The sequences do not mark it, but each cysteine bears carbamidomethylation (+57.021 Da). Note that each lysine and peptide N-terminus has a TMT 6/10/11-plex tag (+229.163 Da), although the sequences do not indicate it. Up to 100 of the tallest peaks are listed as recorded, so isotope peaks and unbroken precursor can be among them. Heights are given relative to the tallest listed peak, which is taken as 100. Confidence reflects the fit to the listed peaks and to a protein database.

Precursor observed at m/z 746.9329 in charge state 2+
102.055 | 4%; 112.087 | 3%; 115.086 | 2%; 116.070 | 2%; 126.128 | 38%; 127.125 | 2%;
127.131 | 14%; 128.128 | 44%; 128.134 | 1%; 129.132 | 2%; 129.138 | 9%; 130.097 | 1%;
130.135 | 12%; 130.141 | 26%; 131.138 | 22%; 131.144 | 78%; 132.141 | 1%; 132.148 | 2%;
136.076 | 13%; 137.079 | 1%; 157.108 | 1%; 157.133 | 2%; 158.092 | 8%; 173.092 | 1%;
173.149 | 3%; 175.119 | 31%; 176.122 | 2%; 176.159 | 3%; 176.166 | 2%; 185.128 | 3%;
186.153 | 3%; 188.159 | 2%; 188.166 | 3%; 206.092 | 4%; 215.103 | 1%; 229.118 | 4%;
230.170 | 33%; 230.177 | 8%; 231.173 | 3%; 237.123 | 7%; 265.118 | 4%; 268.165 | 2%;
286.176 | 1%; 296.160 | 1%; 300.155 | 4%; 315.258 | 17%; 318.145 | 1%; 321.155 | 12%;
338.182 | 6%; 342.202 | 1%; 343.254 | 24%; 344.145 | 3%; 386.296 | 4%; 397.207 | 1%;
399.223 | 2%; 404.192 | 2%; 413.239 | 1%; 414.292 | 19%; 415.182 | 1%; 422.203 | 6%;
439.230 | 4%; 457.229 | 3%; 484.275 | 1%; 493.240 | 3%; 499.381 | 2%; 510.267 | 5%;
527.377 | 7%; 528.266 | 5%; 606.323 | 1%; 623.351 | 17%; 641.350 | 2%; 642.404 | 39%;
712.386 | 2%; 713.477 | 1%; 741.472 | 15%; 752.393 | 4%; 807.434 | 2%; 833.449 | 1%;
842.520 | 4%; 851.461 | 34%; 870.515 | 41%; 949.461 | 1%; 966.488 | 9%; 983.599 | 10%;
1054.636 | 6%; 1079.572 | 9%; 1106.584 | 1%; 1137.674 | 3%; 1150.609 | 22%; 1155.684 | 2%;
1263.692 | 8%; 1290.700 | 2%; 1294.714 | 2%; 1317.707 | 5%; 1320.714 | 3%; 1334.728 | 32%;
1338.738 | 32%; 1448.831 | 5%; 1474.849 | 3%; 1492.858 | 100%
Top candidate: LALDVEIATYR
Match confidence: 99%
Modified residues: only the fixed ones | Calculated monoisotopic mass: 1491.8500 Da | Precursor mass error: +0.8 ppm | Bonds covered: 10 of 10 | Precursor neutral mass: 1491.851 Da | Order taken from the database: none
Peak annotations: 1492.858 = prec, 131.144 = reporter, 128.128 = reporter, 870.515 = b6, 642.404 = b4, 126.128 = reporter, 851.461 = y7, 230.170 = intact tag, 175.119 = y1, 130.141 = reporter, 343.254 = b1, 1150.609 = y10, 131.138 = reporter, 414.292 = b2, 623.351 = y5, 315.258 = a1, 741.472 = b5, 127.131 = reporter, 136.076 = Imm-Y, 130.135 = reporter, 321.155 = y2-NH3, 983.599 = b7, 1079.572 = y9, 966.488 = y8, 129.138 = reporter, 158.092 = y1-NH3, 527.377 = b3, 237.123 = internal-TY-CO, 338.182 = y2, 1054.636 = b8, 422.203 = y3-NH3, 510.267 = y4, 102.055 = Imm-E, 300.155 = internal-ALD, 265.118 = internal-TY, 386.296 = a2, 229.118 = internal-LD, 439.230 = y3, 752.393 = y6, 842.520 = a6, 344.145 = internal-DVE, 185.128 = internal-AL, 1137.674 = b9-H2O, 112.087 = Imm-R-NH3, 457.229 = internal-LDVE, 231.173 = intact tag isotope, 493.240 = y4-NH3, 129.132 = reporter, 127.125 = reporter, 132.148 = reporter isotope, 268.165 = internal-IAT-H2O, 1155.684 = b9, 399.223 = internal-ALDV, 499.381 = a3, 157.133 = internal-AL-CO, 176.122 = y1 isotope, 286.176 = internal-IAT, 949.461 = y8-NH3, 157.108 = y1-H2O, 173.092 = internal-AT, 413.239 = internal-VEIA, 215.103 = internal-DV, 713.477 = a5, 342.202 = internal-VEI, 606.323 = y5-NH3, 128.134 = reporter, 132.141 = reporter isotope, 833.449 = y7-H2O, 137.079 = Imm-Y isotope

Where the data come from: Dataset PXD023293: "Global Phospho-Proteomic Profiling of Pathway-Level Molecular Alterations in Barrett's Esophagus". Taxon: Homo sapiens. The sample: material: esophageal biopsy; multiplexed: Barrett's esophagus, paired adjacent normal and non-Barrett's control biopsies. The sample was digested using trypsin. Instrument: Q Exactive HF-X. These are deconvoluted peaks, so an ion of higher charge, the precursor included, can appear at its 1+ m/z.